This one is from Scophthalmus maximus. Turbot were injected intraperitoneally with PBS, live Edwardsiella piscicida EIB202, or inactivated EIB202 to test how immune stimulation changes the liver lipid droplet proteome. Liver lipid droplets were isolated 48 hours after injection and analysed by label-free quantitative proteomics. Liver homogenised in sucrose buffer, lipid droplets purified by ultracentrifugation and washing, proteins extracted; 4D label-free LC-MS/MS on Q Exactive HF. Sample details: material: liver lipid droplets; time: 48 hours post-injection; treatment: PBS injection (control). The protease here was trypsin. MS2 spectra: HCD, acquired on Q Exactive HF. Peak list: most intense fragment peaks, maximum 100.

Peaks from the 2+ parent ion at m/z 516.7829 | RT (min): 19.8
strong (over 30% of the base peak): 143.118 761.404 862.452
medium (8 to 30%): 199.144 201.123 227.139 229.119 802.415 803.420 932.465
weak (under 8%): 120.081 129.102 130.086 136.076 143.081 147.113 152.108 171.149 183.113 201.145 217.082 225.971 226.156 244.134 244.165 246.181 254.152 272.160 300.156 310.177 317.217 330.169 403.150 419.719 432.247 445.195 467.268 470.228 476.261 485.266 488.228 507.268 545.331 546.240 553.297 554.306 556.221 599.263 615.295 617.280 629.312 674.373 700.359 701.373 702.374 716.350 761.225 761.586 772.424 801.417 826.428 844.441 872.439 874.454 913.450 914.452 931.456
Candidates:
- (cam)-LTSEIDAVK: 0.85
- something else: 0.15
Chemical formula: C44H77N11O17 | Theoretical neutral mass: 1031.5499 Da | Explained intensity: 66% | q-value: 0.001 | Observed mass: 1031.551 Da
Peak assignments: y(1)-H2O+ = 129.102, y(1)-NH3+ = 130.086, a(1)+ = 143.118, y(1)+ = 147.113, ID-CO internal = 201.123, SE internal = 217.082, ID internal = 229.119, a(2)+ = 244.165, y(2)+ = 246.181, b(2)-H2O+ = 254.152, b(2)+ = 272.160, IDA internal = 300.156, y(3)+ = 317.217, SEI internal = 330.169, y(4)+ = 432.247, SEID internal = 445.195, b(4)-H2O+ = 470.228, b(4)+ = 488.228, y(5)+ = 545.331, y(6)+ = 674.373, b(6)+ = 716.350, y(7)+ = 761.404, y(8)-H2O+ = 844.441, y(8)+ = 862.452